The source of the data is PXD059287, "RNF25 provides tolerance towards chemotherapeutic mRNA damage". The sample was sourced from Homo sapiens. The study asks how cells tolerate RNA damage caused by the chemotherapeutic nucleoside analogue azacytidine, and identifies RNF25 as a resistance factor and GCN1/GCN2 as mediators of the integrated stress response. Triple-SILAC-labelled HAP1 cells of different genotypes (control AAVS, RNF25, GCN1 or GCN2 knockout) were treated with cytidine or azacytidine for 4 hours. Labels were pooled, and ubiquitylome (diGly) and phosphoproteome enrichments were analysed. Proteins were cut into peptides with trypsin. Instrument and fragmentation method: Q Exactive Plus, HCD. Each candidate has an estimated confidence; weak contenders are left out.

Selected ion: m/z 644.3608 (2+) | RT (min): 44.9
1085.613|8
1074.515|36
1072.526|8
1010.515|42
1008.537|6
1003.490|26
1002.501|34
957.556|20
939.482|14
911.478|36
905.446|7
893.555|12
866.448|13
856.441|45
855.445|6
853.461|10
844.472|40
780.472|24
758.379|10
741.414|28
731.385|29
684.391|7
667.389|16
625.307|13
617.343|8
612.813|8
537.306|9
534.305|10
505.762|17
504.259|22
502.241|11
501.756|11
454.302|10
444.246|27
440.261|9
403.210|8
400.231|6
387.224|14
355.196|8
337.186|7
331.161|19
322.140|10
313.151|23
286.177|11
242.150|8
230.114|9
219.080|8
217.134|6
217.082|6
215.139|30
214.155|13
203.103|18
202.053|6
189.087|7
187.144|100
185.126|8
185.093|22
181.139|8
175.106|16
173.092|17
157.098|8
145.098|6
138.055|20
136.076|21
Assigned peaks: 175.106 -> a2; 185.093 -> b2-H2O; 203.103 -> b2; 313.151 -> b3-H2O; 331.161 -> b3; 403.210 -> y3; 440.261 -> y4-CH4SO; 444.246 -> b4; 454.302 -> int IINI; 504.259 -> y4; 534.305 -> y9-H2O 2+; 617.343 -> y5; 667.389 -> y6-CH4SO; 731.385 -> y6; 780.472 -> y7-CH4SO; 844.472 -> y7; 893.555 -> y8-CH4SO; 957.556 -> y8; 1085.613 -> y9
Leading candidate: TTQIINITM[Oxidation]TK[Label:13C(6)15N(2)] (confidence 0.99)
Modifications: oxidation on M9 and a heavy SILAC label on K11 | Molecular formula: C48[13C]6H98N12[15N]2O19S | Calculated mass: 1286.6995 Da | Mass error: +5.8 ppm | Bonds covered: 7 of 10 | Species: Homo sapiens | Precursor neutral mass: 1286.707 Da | Order taken from the database: M9-K11